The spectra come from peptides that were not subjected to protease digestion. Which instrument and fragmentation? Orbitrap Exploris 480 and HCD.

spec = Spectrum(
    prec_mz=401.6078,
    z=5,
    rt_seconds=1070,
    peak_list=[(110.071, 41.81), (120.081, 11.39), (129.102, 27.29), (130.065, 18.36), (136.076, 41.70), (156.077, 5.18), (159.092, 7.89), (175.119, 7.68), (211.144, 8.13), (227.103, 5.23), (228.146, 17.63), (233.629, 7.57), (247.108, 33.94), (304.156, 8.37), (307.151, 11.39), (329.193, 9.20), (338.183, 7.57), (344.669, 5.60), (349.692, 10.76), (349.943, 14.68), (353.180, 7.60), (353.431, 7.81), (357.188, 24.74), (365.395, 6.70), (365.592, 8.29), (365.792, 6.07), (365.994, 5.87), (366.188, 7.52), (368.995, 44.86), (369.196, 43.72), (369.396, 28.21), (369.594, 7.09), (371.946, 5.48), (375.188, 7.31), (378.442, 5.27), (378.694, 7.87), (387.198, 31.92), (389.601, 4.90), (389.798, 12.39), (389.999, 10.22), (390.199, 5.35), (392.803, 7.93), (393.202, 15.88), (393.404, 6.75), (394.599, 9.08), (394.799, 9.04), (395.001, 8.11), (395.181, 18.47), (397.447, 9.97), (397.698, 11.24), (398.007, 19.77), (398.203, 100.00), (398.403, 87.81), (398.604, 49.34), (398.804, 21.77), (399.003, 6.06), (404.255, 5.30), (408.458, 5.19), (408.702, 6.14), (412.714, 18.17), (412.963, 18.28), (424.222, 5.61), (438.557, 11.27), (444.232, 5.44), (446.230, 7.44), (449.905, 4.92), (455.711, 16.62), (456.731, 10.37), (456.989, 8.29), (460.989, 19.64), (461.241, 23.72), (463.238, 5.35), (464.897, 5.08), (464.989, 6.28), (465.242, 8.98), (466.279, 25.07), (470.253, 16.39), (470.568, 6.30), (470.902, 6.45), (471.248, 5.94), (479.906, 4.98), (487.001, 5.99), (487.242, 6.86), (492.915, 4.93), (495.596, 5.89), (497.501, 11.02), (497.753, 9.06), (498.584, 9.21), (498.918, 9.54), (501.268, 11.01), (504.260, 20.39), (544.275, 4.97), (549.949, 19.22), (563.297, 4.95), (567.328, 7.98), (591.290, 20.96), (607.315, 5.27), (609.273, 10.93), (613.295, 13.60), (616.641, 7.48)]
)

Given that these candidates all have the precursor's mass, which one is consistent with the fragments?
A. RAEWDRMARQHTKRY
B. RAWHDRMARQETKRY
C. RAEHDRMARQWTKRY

C
The number of matched b and y ions is 8 for A, 7 for B and 11 for C.

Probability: 0.99
Ions assigned:
338.183	y_2
466.279	y_3
567.328	y_4
504.260	y_11+++
549.949	y_12+++
616.641	y_14+++
228.146	b_2
357.188	b_3
609.273	b_5
375.188	b_9+++
479.906	b_11+++
329.193	a_3
398.007	p-H2O^5
398.203	p-NH3^5
471.248	int. RQW
487.242	int. MARQ
110.071	Imm-H
136.076	Imm-Y
159.092	Imm-W
398.403	p-NH3^5 iso1
398.604	p-NH3^5 iso2
398.804	p-NH3^5 iso3